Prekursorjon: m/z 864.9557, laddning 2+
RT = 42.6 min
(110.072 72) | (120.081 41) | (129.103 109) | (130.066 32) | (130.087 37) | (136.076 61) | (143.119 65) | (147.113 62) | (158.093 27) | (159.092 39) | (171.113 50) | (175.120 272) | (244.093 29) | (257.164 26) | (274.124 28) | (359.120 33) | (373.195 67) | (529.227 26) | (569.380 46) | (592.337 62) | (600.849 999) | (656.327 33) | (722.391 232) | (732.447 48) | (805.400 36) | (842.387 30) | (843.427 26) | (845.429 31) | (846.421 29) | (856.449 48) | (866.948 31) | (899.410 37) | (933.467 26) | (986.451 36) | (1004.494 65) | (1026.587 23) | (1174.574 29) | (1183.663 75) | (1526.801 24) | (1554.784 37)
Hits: {"AVDQDPNTRYPVVVR": "high"}
Mods: none; Formula: C75H121N23O24; Precursor error: +0.8 ppm; Cleavages seen: 6 of 14; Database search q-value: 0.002; Cleavage: one end was not made by the enzyme; Order not fixed by the main ion series: A1-V2, Q4-D5, P6-R9, P11-V14
Peaks accounted for: y10(2+) (600.849), y1 (175.120), y12(2+) (722.391), y10-NH3 (1183.663), a2 (143.119), y10-NH3(2+) (592.337), immonium Y (136.076), b2 (171.113), y6 (732.447), parent-NH3(2+) (856.449), y5 (569.380), b14 (1554.784), internal-DQD (359.120), internal-DQ (244.093), y1-NH3 (158.093), y2-NH3 (257.164), b5 (529.227), a14 (1526.801)

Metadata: Proteins were proteolysed with trypsin. The method of fragmentation was HCD.